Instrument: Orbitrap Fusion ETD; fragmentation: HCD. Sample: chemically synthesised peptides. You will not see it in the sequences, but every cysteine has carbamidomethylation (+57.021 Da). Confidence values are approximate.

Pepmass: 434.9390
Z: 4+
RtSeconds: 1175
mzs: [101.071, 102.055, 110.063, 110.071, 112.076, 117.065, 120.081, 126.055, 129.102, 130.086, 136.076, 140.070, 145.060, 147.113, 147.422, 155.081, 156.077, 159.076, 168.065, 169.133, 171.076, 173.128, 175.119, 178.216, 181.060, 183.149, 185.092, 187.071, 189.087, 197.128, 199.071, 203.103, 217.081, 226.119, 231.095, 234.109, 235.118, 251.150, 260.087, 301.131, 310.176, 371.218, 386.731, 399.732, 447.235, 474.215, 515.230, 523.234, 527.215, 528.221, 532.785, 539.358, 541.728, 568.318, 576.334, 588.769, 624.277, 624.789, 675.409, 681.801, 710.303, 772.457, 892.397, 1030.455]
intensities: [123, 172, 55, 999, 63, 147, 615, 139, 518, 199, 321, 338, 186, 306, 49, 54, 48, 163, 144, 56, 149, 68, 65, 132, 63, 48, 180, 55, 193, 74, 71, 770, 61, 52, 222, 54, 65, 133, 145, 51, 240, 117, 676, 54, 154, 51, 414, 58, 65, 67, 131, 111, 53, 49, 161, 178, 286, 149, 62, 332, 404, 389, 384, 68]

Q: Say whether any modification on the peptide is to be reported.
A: No, there is none to report.

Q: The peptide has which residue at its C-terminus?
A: Lysine [K].

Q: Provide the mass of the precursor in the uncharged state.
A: 1735.727 Da, obtained as 4 × (m/z − 1.00728).

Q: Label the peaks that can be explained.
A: y1 +K at 147.113, y2 +Y at 310.176, y3 +H at 447.235, y7 at 892.397, y8++ +H at 515.230, y9++ +F at 588.769, y10++ +A at 624.277, y11++ +D at 681.801, y12++ +G at 710.303, b2 +TE at 231.095, y1-H2O at 129.102, y1-NH3 at 130.086, a2 at 203.103, int SG-CO at 117.065, int SG at 145.060, int DA-CO at 159.076, int DA at 187.071, int ES-CO at 189.087, int ES-H2O at 199.071, int ES at 217.081, int SGD at 260.087, int HY at 301.131, imm. Q at 101.071, imm. E at 102.055, imm. H at 110.071, imm. F at 120.081, imm. Y at 136.076, y10++ isotope at 624.789

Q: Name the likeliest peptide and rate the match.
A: TESGDAFHGEQMHYK
Estimated confidence: 99%
Also possible: -

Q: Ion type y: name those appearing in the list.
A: y1, y2, y3, y7, y8, y9, y10, y11 and y12.